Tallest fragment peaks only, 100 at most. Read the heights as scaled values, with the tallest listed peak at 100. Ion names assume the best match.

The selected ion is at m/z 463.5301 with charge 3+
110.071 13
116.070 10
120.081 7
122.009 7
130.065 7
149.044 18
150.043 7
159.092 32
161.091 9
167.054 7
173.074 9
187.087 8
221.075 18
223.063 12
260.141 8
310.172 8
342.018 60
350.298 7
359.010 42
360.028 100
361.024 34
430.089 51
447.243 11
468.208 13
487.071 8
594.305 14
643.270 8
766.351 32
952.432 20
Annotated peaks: 110.07 (imm(H)), 120.08 (imm(F)), 159.09 (imm(W)), 221.08 (a2), 468.21 (y7-17^2+), 594.31 (y4), 766.35 (y6), 952.43 (y7)
Potential peptides:
1. VC(mmts)STWGDFHYK, 0.99
Calculated mass: 1387.5689 Da; Error: -0.3 ppm; Share of listed intensity explained: 26%; Bonds covered: 3 of 10; Residues whose order the peaks leave open: V1-T4, G6-D7, F8-K11

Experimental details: Sample source (organism): Homo sapiens. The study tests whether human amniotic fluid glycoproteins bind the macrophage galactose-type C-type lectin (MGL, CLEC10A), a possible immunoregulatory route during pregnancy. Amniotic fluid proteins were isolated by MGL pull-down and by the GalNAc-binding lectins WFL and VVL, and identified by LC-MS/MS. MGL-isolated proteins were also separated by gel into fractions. Lectin (MGL, WFL, VVL) pull-down from amniotic fluid; TCEP reduction, MMTS alkylation, trypsin digestion; Evosep One with PepSep C18 column (44 or 88 min gradient); Orbitrap Exploris 480, positive mode, DDA top 40, HCD. Experimental condition: material: amniotic fluid. Proteins were proteolysed with trypsin. Instrument | Orbitrap Exploris 480.